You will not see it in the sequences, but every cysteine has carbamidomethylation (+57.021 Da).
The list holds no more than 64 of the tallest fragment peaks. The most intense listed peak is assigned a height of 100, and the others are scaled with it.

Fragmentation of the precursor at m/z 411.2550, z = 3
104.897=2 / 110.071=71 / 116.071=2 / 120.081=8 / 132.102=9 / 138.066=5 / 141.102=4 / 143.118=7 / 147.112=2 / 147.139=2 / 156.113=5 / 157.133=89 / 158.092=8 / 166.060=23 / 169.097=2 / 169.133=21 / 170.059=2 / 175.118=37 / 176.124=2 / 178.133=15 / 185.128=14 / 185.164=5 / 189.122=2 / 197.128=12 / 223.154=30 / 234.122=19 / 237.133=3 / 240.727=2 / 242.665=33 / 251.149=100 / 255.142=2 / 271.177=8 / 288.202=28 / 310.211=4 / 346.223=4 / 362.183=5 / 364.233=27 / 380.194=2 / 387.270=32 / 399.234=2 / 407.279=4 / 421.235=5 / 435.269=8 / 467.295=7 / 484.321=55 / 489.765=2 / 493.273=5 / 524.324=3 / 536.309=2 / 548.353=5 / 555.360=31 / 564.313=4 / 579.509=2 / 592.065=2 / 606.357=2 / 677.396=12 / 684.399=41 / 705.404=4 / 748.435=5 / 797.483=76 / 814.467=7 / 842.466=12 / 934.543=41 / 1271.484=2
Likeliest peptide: AILHLEAPVLR, 0.99
Mods: none
Formula: C57H98N16O14
Mass error: -1.4 ppm
Backbone bonds with an ion: 9 of 10
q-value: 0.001
Neutral mass: 1230.743 Da
Residues the ladder does not order: A1-I2
What each peak is: 175.118 = y1 +R | 288.202 = y2 +L | 387.270 = y3 +V | 484.321 = y4 +P | 242.665 = y4^2 | 555.360 = y5 +A | 684.399 = y6 +E | 797.483 = y7 +L | 934.543 = y8 +H | 185.128 = b2 +AI | 435.269 = b4 +LH | 548.353 = b5 +L | 677.396 = b6 +E | 748.435 = b7 +A | 158.092 = y1-NH3 | 271.177 = y2-NH3 | 467.295 = y4-NH3 | 157.133 = a2 | 141.102 = internal AP-CO | 169.097 = internal AP | 169.133 = internal PV-CO | 197.128 = internal PV | 223.154 = internal LH-CO | 251.149 = internal LH | 310.211 = internal PVL | 362.183 = internal HLE-H2O | 364.233 = internal ILH | 380.194 = internal HLE | 493.273 = internal LHLE | 110.071 = immonium H | 176.124 = y1 isotope

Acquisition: Peptides were generated by digestion with trypsin. For these measurements the instrument was Q Exactive. Multiply charged fragments may be listed at their singly charged m/z, since the data were charge-deconvoluted.